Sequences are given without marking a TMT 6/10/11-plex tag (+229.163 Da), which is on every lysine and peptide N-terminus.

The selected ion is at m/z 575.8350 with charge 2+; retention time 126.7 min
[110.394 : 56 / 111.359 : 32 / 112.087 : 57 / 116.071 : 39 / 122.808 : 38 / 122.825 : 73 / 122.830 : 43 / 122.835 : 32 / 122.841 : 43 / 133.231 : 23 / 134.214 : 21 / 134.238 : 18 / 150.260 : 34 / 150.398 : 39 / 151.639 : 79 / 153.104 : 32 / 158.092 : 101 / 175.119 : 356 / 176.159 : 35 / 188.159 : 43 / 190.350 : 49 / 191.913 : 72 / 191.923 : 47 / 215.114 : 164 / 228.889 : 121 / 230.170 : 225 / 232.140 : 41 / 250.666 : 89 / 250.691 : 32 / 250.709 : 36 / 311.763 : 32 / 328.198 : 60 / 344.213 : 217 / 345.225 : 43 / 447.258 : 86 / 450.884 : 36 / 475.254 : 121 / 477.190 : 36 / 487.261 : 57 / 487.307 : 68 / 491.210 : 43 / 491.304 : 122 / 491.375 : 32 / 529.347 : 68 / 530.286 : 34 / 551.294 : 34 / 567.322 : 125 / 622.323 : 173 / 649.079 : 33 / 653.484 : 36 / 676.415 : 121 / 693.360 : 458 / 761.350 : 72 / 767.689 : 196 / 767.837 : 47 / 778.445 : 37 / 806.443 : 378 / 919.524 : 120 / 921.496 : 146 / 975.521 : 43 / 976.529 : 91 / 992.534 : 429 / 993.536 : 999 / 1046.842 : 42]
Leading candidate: NMFALLGR
Estimated probability: 0.99
Alternative assignments: none
Modified residues: only the fixed ones
Precursor mass error: +2.0 ppm
Matched intensity: 44%
Bond coverage: 7 of 7
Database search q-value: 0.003
Taxon: Lacticaseibacillus rhamnosus
Observed mass: 1149.655 Da
Peaks accounted for:
112.09,immonium R-NH3
158.09,y1-NH3
175.12,y1
215.11,y2-NH3
230.17,intact tag
232.14,y2
328.20,y3-NH3
344.21,b1
345.23,y3
447.26,a2
475.25,b2
529.35,y5
567.32,precursor-NH3 2+
622.32,b3
676.42,y6
693.36,b4
778.45,a5
806.44,b5
919.52,b6

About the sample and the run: The sample was obtained from Lacticaseibacillus rhamnosus. Recorded for this sample: strain: BS-Pro-8 (KCTC 15876BP); material: bacterial vesicles (extracellular vesicles and cell-derived vesicles, pooled); method: TMT 6-plex, nano-LC C18, Orbitrap Exploris 480; tmt channels: extracellular vesicles and cell-derived vesicles. Enzyme used for proteolysis: trypsin. Fragmentation used: HCD.